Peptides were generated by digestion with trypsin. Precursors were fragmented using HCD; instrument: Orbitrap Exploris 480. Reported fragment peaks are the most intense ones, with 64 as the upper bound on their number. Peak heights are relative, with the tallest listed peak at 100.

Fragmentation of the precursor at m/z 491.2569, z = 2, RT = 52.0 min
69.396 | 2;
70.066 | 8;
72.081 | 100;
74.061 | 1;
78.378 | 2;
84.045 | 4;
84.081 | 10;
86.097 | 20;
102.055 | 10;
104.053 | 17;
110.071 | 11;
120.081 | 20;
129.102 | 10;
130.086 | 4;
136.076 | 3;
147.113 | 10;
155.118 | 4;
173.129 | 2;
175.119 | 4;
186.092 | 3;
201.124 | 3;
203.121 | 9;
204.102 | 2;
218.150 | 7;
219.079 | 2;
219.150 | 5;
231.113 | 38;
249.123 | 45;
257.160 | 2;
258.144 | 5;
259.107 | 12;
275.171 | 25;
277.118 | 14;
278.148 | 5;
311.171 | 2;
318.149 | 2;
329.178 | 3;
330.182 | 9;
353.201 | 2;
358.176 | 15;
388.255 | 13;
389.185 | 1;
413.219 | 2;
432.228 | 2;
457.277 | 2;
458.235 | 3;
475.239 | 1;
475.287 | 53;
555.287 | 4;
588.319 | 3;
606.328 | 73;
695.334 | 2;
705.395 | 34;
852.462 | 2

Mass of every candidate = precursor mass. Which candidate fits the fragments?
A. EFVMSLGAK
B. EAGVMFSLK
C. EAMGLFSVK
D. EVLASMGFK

Answer: A
b and y ions matched to peaks: 10 for A, 2 for B, 2 for C and 2 for D.

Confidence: almost certain
Fragment ions: 147.113: y1; 218.150: y2; 275.171: y3; 388.255: y4; 475.287: y5; 606.328: y6; 705.395: y7; 353.201: y7²⁺; 852.462: y8; 277.118: b2; 129.102: y1-H2O; 130.086: y1-NH3; 201.124: y2-NH3; 257.160: y3-H2O; 258.144: y3-NH3; 457.277: y5-H2O; 588.319: y6-H2O; 259.107: b2-H2O; 358.176: b3-H2O; 102.055: a1; 249.123: a2; 219.079: int. MS; 318.149: int. VMS; 389.185: int. MSLG; 72.081: imm(V); 84.045: imm(E-H2O); 84.081: imm(K-NH3); 86.097: imm(L/I); 104.053: imm(M); 120.081: imm(F)